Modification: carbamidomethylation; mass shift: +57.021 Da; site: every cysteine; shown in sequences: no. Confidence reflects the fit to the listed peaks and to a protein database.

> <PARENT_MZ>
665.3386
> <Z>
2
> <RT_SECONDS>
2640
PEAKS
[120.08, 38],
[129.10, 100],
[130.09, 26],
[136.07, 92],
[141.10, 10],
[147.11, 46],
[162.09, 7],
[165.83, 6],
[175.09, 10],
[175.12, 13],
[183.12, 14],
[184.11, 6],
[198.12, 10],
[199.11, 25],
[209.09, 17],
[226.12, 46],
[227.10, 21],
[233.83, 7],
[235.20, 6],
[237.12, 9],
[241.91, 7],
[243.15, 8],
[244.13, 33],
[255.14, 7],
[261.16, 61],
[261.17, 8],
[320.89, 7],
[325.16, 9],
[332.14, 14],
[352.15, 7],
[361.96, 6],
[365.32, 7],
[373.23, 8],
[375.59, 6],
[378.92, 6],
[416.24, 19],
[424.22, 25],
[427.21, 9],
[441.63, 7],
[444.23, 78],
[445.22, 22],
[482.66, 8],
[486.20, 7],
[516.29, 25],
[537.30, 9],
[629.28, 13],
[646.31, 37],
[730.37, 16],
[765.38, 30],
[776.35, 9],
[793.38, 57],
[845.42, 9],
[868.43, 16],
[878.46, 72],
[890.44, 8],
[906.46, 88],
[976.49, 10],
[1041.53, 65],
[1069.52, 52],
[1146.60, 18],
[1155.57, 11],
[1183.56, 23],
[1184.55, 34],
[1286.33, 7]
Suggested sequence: (+42.01)-RFNWFLYNK (toss-up)
Precursor neutral mass: 1328.663 Da
Peak labels: 120.08 (imm. F), 129.10 (y1-H2O), 130.09 (y1-NH3), 136.07 (imm. Y), 147.11 (y1), 243.15 (y2-H2O), 244.13 (y2-NH3), 261.16 (y2), 424.22 (y3), 445.22 (b6-NH3²⁺), 537.30 (y4), 629.28 (b4-NH3), 646.31 (b4), 765.38 (a5), 776.35 (b5-NH3), 793.38 (b5), 878.46 (a6), 906.46 (b6), 1041.53 (a7), 1069.52 (b7), 1155.57 (a8), 1183.56 (b8)

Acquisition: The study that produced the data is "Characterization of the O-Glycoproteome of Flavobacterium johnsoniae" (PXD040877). The specimen is from Flavobacterium johnsoniae UW101. Recorded for this sample: strain: UW101; extract: SDS-PAGE gel bands, trypsin digest. Peptides were generated by digestion with trypsin. Note that the instrument was Orbitrap Fusion Lumos.